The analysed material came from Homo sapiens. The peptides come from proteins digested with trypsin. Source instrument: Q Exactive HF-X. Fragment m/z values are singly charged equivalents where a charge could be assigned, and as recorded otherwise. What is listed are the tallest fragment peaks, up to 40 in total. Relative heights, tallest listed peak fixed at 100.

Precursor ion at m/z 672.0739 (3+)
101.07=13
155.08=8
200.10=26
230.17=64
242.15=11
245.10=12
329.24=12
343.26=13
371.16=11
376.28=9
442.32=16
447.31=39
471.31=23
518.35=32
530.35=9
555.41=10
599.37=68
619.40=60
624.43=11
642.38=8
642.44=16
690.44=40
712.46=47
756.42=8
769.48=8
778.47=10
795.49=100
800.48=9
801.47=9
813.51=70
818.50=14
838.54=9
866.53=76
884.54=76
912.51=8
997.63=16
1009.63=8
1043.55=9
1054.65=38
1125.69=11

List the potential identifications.
1. (tmt)-IQQLTALGAAQATAK(tmt)A: 0.99

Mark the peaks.
mz,ion
101.07,Q immonium
200.10,internal-AQ
230.17,whole tag
242.15,internal-QL
343.26,b1
447.31,y2
471.31,b2
518.35,y3
530.35,internal-TAK(tmt)
599.37,b3
619.40,y4
690.44,y5
712.46,b4
795.49,b5-H2O
800.48,y6-H2O
801.47,y6-NH3
813.51,b5
818.50,y6
866.53,b6-H2O
884.54,b6
997.63,b7
1054.65,b8
1125.69,b9

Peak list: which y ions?
y2, y3, y4, y5 and y6.

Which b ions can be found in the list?
b1, b2, b3, b4, b5, b6, b7, b8 and b9.

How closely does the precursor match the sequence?
theoretical_mz=672.0735; error=+0.5 ppm.